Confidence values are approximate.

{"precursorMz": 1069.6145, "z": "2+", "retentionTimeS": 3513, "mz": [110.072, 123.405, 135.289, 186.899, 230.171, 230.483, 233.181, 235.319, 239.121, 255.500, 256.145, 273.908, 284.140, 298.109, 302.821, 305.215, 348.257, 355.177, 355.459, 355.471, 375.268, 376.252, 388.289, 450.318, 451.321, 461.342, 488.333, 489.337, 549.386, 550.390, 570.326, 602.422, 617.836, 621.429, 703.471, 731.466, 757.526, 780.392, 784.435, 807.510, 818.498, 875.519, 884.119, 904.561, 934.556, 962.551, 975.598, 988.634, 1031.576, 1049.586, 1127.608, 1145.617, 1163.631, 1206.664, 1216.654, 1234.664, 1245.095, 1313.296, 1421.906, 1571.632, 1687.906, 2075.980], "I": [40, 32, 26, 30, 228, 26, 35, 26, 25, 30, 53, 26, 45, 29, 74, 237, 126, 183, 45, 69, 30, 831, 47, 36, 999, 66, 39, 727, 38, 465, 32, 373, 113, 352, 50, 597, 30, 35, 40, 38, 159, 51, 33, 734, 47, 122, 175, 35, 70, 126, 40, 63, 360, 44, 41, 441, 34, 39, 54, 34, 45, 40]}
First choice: [TMTpro]-AILESGSSNAPWAVK[TMTpro]
Probability correct: 99%
Mods: a TMTpro tag on the N-terminus and a TMTpro tag on K15
Elemental formula: C84[13C]14H158N20[15N]4O28
Precursor error: +5.4 ppm
Share of listed intensity explained: 84%
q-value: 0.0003
Protein's organism: Mus musculus
Order taken from the database: none
Assigned peaks:
256.145  int(PW-CO)
284.140  int(PW)
305.215  whole tag
348.257  a1
355.177  int(APW)
376.252  b1
451.321  y1
461.342  a2
489.337  b2
550.390  y2
602.422  b3
621.429  y3
703.471  a4
731.466  b4
807.510  y4
818.498  b5
875.519  b6
904.561  y5
934.556  a7
962.551  b7
975.598  y6
1031.576  b8-H2O
1049.586  b8
1145.617  b9-H2O
1163.631  b9
1206.664  a10
1216.654  b10-H2O
1234.664  b10
1687.906  b14

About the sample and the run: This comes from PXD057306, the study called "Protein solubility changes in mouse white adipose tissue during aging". organism=Mus musculus. The sample: run type: fraction series; material: white adipose tissue; fraction: basic pH reverse phase fraction 40. Proteins were proteolysed with trypsin. Instrument used: Q Exactive HF. Fragmentation used: HCD.